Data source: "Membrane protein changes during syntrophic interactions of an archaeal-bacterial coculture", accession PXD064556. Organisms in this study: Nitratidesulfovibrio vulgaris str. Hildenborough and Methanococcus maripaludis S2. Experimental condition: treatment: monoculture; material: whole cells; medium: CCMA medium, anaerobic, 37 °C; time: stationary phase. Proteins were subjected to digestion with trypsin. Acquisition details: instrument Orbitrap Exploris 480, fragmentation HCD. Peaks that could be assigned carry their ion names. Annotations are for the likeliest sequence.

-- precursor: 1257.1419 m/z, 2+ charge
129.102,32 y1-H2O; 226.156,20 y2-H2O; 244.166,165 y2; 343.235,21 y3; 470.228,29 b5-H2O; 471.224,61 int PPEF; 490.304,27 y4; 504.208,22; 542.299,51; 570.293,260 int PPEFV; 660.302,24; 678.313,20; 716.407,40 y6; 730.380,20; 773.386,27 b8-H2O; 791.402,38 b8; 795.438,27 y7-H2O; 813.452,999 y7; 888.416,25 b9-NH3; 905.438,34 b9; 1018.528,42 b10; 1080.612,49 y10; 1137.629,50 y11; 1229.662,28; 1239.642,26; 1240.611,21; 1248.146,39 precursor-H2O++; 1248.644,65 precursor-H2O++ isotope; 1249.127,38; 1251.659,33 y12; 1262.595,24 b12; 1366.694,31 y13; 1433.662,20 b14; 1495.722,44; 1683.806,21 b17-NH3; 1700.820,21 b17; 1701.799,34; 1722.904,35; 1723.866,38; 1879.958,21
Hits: {"IGSETFGVNIEDNGPGIPPEFVPK": 0.99}
PTMs: none
Chemical formula: C114H173N27O37
Calculated monoisotopic mass: 2512.2486 Da
Error: +8.2 ppm
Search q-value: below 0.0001
Taxon: Methanococcus maripaludis
Precursor neutral mass: 2512.269 Da